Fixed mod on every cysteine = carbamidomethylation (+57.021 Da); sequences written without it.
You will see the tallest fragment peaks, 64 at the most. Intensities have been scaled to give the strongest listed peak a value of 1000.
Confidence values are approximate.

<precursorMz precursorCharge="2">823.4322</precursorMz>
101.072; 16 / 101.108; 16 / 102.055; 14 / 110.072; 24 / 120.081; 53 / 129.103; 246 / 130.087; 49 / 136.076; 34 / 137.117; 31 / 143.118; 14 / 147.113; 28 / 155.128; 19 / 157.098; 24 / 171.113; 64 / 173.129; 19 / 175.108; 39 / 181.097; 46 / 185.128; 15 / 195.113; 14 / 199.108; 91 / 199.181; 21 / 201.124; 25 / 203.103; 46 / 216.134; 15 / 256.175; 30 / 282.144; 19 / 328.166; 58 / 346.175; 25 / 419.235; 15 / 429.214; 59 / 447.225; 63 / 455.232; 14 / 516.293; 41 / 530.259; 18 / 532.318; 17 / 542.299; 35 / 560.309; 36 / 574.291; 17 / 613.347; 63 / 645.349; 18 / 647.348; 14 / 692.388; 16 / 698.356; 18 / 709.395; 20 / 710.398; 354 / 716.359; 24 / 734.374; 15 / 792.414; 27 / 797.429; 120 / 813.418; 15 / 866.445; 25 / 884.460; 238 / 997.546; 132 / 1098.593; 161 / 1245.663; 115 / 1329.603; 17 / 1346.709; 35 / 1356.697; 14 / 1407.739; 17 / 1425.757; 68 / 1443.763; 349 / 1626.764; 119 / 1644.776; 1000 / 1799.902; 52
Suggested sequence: TTPTFTLSSPPPYTK(+8.01)
How sure: high
Species: Gallus gallus
Observed mass: 1644.850 Da
Labelled peaks: 710.398 = y6; 1443.763 = y13; 884.460 = y8; 1098.593 = y10; 997.546 = y9; 797.429 = y7; 1245.663 = y11; 199.108 = internal-TP; 1425.757 = y13-H2O; 171.113 = internal-TP-CO; 447.225 = internal-TPTF; 613.347 = y5; 328.166 = internal-PTF-H2O; 120.081 = imm. F; 203.103 = b2; 181.097 = internal-TP-H2O; 516.293 = y4; 175.108 = a2; 560.309 = internal-PTFTL; 1346.709 = y12; 136.076 = imm. Y; 137.117 = y1-H2O; 256.175 = y2; 866.445 = y8-H2O; 346.175 = internal-PTF; 201.124 = internal-LS; 155.128 = y1; 173.129 = internal-LS-CO; 282.144 = b3-H2O; 530.259 = b5-H2O; 692.388 = y6-H2O; 419.235 = y3; 455.232 = internal-PPPY; 195.113 = internal-PP

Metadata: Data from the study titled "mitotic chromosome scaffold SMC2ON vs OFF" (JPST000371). Organism(s): Gallus gallus. Experimental condition: material: mitotic chromosome scaffold; silac mix: SMC2 on versus SMC2 off. Protease for the digest: trypsin. The spectra were recorded on LTQ Orbitrap Velos.